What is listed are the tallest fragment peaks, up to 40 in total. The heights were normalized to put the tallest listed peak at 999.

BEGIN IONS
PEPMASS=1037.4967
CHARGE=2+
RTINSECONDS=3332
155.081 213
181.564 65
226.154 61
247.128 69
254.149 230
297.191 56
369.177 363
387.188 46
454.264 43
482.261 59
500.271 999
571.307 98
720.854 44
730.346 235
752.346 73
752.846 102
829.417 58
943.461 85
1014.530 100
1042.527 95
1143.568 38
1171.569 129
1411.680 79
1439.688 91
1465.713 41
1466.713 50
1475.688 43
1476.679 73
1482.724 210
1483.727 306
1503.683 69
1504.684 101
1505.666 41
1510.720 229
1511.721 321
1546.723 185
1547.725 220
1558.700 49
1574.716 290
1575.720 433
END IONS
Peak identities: 247.128 [y2] | 254.149 [internal PGV] | 369.177 [internal PGVD] | 482.261 [y5-H2O] | 500.271 [y5] | 571.307 [y6] | 730.346 [b7] | 752.346 [b14++] | 752.846 [b14++ iso1] | 829.417 [b8] | 943.461 [b9] | 1014.530 [a10] | 1042.527 [b10] | 1143.568 [a11] | 1171.569 [b11] | 1439.688 [b14-CH4SO] | 1475.688 [a14] | 1476.679 [a14 iso1] | 1503.683 [b14] | 1504.684 [b14 iso1] | 1510.720 [b15-CH4SO] | 1511.721 [b15-CH4SO iso1] | 1546.723 [a15] | 1547.725 [a15 iso1] | 1574.716 [b15] | 1575.720 [b15 iso1]
Possible identities:
- RNVSTGDVNVEM[Oxidation]NAAPGVDL [90%]
Modifications: oxidation on M12
Elemental formula: C84H140N26O33S
Calculated monoisotopic mass: 2072.9797 Da
Intensity explained: 79%
Measured neutral mass: 2072.979 Da

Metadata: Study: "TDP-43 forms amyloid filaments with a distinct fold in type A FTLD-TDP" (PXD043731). Derived from Homo sapiens. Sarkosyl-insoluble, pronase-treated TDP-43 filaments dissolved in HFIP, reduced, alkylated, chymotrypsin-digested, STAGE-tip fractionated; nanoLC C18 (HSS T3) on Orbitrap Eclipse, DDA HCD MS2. Digestion was done with chymotrypsin. Data were collected with HCD fragmentation on Orbitrap Eclipse.